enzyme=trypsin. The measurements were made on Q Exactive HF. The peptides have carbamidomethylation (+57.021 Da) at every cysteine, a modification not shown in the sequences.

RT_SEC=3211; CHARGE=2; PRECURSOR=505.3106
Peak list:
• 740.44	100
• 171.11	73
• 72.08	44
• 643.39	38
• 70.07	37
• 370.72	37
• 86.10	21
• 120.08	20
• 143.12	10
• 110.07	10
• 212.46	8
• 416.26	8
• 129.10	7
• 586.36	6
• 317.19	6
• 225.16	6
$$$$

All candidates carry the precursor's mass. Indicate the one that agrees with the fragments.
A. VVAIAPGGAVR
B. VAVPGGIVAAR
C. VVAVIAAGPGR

VAVPGGIVAAR, candidate B. Per candidate, the matched b and y ions number 2 for A, 7 for B and 2 for C.

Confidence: very high, 99%
Assignments:
70.07	Imm-P
72.08	Imm-V
86.10	Imm-L/I
143.12	a2
171.11	b2
317.19	y3
370.72	y8++
416.26	y4
586.36	y6
643.39	y7
740.44	y8